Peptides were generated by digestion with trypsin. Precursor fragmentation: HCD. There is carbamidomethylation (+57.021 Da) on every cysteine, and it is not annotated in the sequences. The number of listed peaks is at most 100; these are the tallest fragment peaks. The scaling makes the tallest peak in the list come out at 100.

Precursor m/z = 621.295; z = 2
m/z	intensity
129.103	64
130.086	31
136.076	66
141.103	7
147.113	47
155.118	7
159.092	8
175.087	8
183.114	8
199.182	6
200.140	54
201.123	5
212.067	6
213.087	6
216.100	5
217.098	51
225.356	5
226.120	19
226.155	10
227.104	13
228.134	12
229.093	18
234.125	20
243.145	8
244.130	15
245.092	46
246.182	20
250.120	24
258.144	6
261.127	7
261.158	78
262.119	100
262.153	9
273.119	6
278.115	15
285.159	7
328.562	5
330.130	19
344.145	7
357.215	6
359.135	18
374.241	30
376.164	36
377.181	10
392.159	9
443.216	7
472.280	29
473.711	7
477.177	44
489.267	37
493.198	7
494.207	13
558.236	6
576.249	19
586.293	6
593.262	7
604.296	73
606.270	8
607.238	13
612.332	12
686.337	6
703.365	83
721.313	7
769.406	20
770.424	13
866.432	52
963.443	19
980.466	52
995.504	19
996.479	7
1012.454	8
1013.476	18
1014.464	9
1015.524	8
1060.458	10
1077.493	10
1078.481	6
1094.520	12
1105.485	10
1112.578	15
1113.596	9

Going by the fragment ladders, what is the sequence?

For precursor m/z 621.295 and charge 2+: neutral mass 1240.575 Da.

From a start of water plus a proton (19.018), the y ions read from the C-terminal end:
y1 147.113: +128.095 = K
y2 261.158: +114.045 = N
y3 374.241: +113.083 = L/I
y4 489.267: +115.026 = D
y5 604.296: +115.029 = D
y6 703.365: +99.069 = V
y7 866.432: +163.067 = Y
y8 980.466: +114.034 = N
y9 1094.520: +114.054 = N
Intact peptide (MH+) less the final y ion: 147.06 = F

Stepping through the b ions from the N-terminus, beginning from a proton (1.007):
b2 262.119: +261.112 = a mass that would fit F + N
b3 376.164: +114.045 = N

The peptide FNNYVDDINK is the match, with a theoretical mass of 1240.572 Da. The masses do not tell L from I, so that choice is not read from the ladders.

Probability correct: 99%
Ions assigned: 147.11 = y1, 261.16 = y2, 374.24 = y3, 489.27 = y4, 604.30 = y5, 703.37 = y6, 866.43 = y7, 980.47 = y8, 1094.52 = y9, 262.12 = b2, 376.16 = b3, 129.10 = y1-H2O, 130.09 = y1-NH3, 243.15 = y2-H2O, 244.13 = y2-NH3, 357.22 = y3-NH3, 586.29 = y5-H2O, 686.34 = y6-NH3, 963.44 = y8-NH3, 1077.49 = y9-NH3, 245.09 = b2-NH3, 359.14 = b3-NH3, 234.13 = a2, 200.14 = internal IN-CO, 228.13 = internal IN, 229.09 = internal NN, 250.12 = internal NY-CO, 278.12 = internal NY, 330.13 = internal VDD, 344.15 = internal DDI, 377.18 = internal NYV, 392.16 = internal NNY, 443.22 = internal VDDI, 493.20 = internal YVDD, 136.08 = immonium Y